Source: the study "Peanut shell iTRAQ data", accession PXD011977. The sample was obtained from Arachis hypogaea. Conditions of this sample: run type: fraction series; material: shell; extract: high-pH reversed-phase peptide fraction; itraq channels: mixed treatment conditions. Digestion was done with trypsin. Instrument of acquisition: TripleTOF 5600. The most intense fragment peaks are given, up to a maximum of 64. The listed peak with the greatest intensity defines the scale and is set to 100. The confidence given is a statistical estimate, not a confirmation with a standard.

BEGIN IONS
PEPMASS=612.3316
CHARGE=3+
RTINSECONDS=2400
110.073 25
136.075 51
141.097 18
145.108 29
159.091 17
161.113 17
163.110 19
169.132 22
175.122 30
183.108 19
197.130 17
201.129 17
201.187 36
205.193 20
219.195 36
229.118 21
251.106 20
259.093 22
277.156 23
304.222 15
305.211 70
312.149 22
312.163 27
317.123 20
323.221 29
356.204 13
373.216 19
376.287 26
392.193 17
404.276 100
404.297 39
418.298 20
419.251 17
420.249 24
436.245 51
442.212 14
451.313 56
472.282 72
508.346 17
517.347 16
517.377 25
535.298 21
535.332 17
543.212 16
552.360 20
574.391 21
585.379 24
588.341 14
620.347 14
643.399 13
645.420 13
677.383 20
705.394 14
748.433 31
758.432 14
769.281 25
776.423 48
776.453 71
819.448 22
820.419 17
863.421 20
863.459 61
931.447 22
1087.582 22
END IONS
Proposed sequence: (itraq8)-VLGSDPVDYLVTPR
ID confidence: 99%
Lower-ranked matches: none in contention
Chemical formula: C76[13C]7H135N20[15N]O25
Mass error: -22.5 ppm
Explained intensity: 36%
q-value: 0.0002
Source protein: Protein TRIGALACTOSYLDIACYLGLYCEROL 1, chloroplastic (Ahy_A03g010278, A0A445DM49)
Position in protein: 220-233
Taxon: Arachis hypogaea
Ion assignments: 175.122 y(1) | 373.216 y(3) | 472.282 y(4) | 585.379 y(5) | 748.433 y(6) | 863.459 y(7) | 404.276 b(1) | 574.391 b(3) | 776.453 b(5) | 1087.582 b(8) | 643.399 b(4)-H2O | 758.432 b(5)-H2O | 376.287 a(1) | 136.075 Imm-Y | 305.211 cleaved tag